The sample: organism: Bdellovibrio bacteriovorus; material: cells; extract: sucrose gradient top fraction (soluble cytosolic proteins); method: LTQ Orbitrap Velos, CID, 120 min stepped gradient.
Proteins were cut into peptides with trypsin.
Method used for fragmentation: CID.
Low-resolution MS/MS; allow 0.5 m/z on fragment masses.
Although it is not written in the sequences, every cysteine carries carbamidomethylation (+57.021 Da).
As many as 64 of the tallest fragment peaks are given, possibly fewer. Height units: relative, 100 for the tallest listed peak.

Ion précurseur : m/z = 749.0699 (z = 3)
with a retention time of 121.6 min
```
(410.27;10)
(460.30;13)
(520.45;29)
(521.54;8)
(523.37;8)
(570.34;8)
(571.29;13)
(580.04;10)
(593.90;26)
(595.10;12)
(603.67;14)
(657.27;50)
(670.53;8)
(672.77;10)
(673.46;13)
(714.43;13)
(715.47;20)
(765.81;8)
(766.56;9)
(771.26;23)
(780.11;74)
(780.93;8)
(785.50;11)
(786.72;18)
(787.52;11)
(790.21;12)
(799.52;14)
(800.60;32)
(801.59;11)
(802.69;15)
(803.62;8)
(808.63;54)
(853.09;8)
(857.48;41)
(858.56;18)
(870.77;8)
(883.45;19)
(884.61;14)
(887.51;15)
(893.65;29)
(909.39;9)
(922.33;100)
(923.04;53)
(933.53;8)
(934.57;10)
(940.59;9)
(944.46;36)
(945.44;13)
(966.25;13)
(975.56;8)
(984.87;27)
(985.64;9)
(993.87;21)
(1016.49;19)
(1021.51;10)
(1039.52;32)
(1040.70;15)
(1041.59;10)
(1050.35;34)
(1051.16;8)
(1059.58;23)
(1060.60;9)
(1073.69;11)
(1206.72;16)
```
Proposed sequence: ADQDSRPIGVFDSGIGGLTVLK [99%]
PTMs: none
Monoisotopic mass: 2244.1750 Da
Precursor mass error: +5.7 ppm
Bonds covered: 11 of 21
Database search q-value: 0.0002
Measured neutral mass: 2244.188 Da
Stretches of unproven order: A1-Q3, D4-I8, D12-S13, G17-L18, T19-L21
Annotation: y4+ (460.30) | b10++ (520.45) | b11++ (593.90) | b14-H2O++ (714.43) | b15++ (780.11) | b16-H2O++ (799.52) | y8+ (800.60) | y8+ isotope (801.59) | b16++ (808.63) | y9+ (857.48) | y9+ isotope (858.56) | b8+ (883.45) | b8+ isotope (884.61) | b18++ (893.65) | b9+ (940.59) | y10+ or b19++ (944.46) | y19++ (966.25) | b10+ (1039.52) | b10+ isotope (1040.70) | b21++ (1050.35) | y11+ (1059.58) | y11+ isotope (1060.60) | y12+ (1206.72)